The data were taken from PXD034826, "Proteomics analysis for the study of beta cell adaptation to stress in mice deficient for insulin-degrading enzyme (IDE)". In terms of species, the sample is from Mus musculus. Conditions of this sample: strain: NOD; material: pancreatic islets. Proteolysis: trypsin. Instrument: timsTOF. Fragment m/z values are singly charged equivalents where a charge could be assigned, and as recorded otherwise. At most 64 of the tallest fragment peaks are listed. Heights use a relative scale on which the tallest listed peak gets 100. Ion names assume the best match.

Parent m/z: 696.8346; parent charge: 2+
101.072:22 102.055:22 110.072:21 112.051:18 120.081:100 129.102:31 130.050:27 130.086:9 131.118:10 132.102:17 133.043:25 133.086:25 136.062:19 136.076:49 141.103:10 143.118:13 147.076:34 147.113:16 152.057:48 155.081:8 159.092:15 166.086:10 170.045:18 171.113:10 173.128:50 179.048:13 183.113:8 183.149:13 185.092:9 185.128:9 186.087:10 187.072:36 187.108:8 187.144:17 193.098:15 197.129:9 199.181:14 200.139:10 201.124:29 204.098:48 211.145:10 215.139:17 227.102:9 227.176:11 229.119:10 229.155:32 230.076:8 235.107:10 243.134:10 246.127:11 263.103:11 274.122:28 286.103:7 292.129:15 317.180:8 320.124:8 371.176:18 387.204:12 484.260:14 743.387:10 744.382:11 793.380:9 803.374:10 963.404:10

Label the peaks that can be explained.
147.08	y1 +Q
204.10	y2 +G
317.18	y3 +I
274.12	b2 +LC(cam)
803.37	b7
963.40	b8 +C(cam)
130.05	y1-NH3
186.09	y2-H2O
187.07	y2-NH3
246.13	a2
320.12	int(FGD)
371.18	int(PLC(cam))
387.20	int(LC(cam)L)
484.26	int(PLC(cam)L)
101.07	imm. Q
120.08	imm. F
133.04	imm. C(cam)

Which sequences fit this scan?
LC(cam)FGDPLC(cam)LIGQ (99%)

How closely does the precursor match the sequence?
The calculated m/z equals 696.8361; accordingly, the error equals -2.2 ppm.

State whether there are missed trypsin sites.
Missed cleavages: none.

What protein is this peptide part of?
Serine protease inhibitor A3G (Serpina3g, Q5I2A0), residues 429 to 440.

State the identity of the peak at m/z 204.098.
You are looking at y2 at m/z 204.098, which corresponds to the last 2 residues (GQ), charge 1+.